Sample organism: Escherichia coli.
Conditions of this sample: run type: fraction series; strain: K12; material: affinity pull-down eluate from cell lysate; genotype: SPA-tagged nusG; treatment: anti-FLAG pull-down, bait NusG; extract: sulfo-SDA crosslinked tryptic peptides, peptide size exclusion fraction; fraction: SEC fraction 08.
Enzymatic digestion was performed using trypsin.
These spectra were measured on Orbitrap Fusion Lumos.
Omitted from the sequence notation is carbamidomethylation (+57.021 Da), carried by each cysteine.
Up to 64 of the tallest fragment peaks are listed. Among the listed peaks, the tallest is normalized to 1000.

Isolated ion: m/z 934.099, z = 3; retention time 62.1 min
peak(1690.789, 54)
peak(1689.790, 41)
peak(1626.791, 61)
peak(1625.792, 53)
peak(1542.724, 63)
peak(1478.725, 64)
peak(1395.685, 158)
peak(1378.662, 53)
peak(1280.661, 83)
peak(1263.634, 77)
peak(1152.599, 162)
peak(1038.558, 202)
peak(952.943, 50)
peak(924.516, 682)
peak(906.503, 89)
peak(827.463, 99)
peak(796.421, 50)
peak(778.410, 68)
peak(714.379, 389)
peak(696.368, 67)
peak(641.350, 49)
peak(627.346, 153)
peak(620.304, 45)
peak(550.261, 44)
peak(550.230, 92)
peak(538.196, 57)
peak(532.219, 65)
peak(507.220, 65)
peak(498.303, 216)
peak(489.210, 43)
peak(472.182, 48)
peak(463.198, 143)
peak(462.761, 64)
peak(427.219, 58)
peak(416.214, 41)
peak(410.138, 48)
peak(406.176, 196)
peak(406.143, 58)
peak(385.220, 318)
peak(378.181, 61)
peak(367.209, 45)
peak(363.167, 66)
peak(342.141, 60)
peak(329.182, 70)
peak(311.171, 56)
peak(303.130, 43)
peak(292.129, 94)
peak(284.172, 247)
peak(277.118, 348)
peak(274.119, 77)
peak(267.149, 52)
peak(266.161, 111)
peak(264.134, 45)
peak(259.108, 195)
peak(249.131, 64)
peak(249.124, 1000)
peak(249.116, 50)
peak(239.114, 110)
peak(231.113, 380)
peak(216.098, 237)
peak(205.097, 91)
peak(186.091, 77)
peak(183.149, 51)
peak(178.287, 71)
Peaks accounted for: 205.097 int(FG), 216.098 int(SQ), 239.114 int(TH), 249.124 a2, 259.108 b2-H2O, 266.161 y2-H2O, 274.119 int(FGS-H2O), 277.118 b2, 284.172 y2, 292.129 int(FGS), 303.130 int(SSQ), 311.171 int(SQL-H2O), 329.182 int(SQL), 363.167 int(SQF), 367.209 y3-H2O, 385.220 y3, 406.176 b3-H2O, 410.138 int(FM(ox)D), 416.214 int(SSQL), 427.219 int(PLSE), 462.761 y8++, 463.198 b4-H2O, 472.182 int(DQNN), 498.303 y4, 538.196 int(QFM(ox)D), 550.230 b5-H2O, 627.346 y5, 641.350 int(PLSEIT), 696.368 y6-H2O, 714.379 y6, 827.463 y7, 906.503 y8-H2O, 924.516 y8, 952.943 y16++, 1038.558 y9, 1152.599 y10, 1263.634 y11-NH3, 1280.661 y11, 1378.662 y12-NH3, 1395.685 y12, 1478.725 y13-CH4SO, 1542.724 y13, 1625.792 y14-CH4SO, 1626.791 y14-CH4SO isotope, 1689.790 y14, 1690.789 y14 isotope
Top candidate: EFFGSSQLSQFM(ox)DQNNPLSEITHK 0.99
Modified residues: oxidation on M12 | Calculated mass: 2799.2810 Da | Bonds covered: 15 of 23 | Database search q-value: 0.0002 | From protein: DNA-directed RNA polymerase subunit beta (rpoB, P0A8V4) | Location: 504-527 | Species: Escherichia coli